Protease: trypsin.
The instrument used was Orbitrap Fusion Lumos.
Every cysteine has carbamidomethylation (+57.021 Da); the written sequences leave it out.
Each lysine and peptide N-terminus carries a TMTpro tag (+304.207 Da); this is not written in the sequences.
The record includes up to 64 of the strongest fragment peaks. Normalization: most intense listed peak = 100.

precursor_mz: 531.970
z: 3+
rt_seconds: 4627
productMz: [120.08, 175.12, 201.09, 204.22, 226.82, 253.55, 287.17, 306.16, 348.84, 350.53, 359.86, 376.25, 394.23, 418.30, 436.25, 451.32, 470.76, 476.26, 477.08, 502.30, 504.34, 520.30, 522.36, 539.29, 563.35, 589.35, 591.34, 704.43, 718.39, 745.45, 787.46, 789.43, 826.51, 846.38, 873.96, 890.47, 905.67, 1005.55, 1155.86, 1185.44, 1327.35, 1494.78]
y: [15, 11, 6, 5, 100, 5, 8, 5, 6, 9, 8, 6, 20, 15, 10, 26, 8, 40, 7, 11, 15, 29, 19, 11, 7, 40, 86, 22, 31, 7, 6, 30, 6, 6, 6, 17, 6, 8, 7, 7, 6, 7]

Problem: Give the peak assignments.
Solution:
591.34 b4
589.35 y5
476.26 y4
718.39 y6
789.43 y7
520.30 b3
704.43 b5
890.47 y8
175.12 y1
502.30 b3-H2O
1005.55 b8
563.35 a4
787.46 b6-H2O
376.25 b1
201.09 internal AE
306.16 y2

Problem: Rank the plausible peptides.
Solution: {"AGSALTAEIGLMR": "high, 99%"}

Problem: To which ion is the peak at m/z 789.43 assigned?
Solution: m/z 789.43: y7, the last 7 residues (AEIGLMR), charge 1+.

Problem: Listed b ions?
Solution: b1, b3, b4, b5 and b8.

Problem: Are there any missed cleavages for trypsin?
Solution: No, none.